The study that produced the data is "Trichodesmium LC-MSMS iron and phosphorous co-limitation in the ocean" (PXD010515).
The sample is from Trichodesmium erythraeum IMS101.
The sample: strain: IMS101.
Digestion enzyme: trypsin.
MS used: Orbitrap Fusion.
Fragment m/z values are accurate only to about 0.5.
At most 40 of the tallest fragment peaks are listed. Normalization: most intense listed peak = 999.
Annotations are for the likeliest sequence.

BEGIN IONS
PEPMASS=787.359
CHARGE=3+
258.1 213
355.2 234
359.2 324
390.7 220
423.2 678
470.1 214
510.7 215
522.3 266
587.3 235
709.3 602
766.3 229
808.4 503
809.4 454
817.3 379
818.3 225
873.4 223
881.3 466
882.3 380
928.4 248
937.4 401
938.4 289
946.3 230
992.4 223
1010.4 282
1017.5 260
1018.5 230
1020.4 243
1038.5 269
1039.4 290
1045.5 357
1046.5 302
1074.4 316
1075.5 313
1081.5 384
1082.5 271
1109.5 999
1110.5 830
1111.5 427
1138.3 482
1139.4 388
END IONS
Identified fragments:
mz,ion
423.2,y3
522.3,y4
766.3,y6
881.3,y7
1138.3,y9
709.3,b5
355.2,b5²⁺
808.4,b6
937.4,b7
1038.5,b8
1109.5,b9
258.1,y2-H2O
992.4,y8-NH3
1020.4,b8-H2O
1010.4,a8
938.4,b7 iso1
1110.5,b9 iso1
1139.4,y9 iso1
Possible sequences:
1. YREM[+15.9949]LVETAIEQDDEVM[+15.9949]EK [0.99]
Modifications: oxidation on M4 and oxidation on M17
Calculated monoisotopic mass: 2359.0559 Da
Share of listed intensity explained: 54%
Source protein: Elongation factor G 2 (fusA2, Q10W80)
Residues: 209-227
Organism: Trichodesmium erythraeum